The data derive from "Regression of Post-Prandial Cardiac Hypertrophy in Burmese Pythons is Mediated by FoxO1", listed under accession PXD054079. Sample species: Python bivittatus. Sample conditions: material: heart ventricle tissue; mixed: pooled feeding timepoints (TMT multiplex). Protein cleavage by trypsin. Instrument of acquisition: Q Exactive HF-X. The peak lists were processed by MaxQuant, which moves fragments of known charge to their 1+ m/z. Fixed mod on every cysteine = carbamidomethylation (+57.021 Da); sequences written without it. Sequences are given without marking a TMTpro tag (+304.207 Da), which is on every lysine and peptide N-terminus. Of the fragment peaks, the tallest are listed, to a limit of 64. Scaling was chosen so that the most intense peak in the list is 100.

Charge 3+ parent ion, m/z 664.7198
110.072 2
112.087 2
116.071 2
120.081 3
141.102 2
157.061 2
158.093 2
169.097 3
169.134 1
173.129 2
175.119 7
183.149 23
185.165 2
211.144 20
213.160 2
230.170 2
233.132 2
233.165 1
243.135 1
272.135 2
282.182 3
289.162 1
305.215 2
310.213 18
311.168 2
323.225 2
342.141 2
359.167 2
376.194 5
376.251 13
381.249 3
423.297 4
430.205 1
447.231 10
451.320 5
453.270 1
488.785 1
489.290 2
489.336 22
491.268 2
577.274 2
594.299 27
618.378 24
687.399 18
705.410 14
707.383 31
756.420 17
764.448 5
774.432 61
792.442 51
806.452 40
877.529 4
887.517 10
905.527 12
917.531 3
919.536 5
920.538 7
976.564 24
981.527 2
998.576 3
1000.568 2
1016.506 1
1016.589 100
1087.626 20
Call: ALESSIAPIVIFASNR
Confidence in the match: near certain, 99%
Also possible: none found
Molecular formula: C84[13C]7H151N21[15N]2O26 | Monoisotopic mass: 1991.1376 Da | Share of listed intensity explained: 91% | Bond coverage: 15 of 15 | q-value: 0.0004 | From protein: RuvB-like helicase (RUVBL1, A0A9F2N9D4) | Measured neutral mass: 1991.138 Da | Order not shown by the fragments: none
Fragment matches: {"112.087": "Imm-R-NH3", "120.081": "Imm-F", "141.102": "int(AP-CO)", "158.093": "y1-NH3", "169.097": "int(AP)", "175.119": "y1", "183.149": "int(PI-CO)", "185.165": "int(IV-CO)", "211.144": "int(PI)", "213.160": "int(IV)", "243.135": "int(LE)", "272.135": "y2-NH3", "282.182": "int(IAP)", "289.162": "y2", "305.215": "tag ion", "310.213": "int(PIV)", "359.167": "y3-NH3", "376.194": "y3", "376.251": "b1", "381.249": "int(APIV)", "423.297": "int(PIVI)", "430.205": "y4-NH3", "447.231": "y4", "489.336": "b2", "577.274": "y5-NH3", "594.299": "y5", "618.378": "b3", "687.399": "b4-H2O", "705.410": "b4", "707.383": "y6", "764.448": "a5", "774.432": "b5-H2O", "792.442": "b5", "806.452": "y7", "877.529": "a6", "887.517": "b6-H2O", "905.527": "b6", "919.536": "y8", "976.564": "b7", "998.576": "y9-H2O", "1016.589": "y9", "1087.626": "y10"}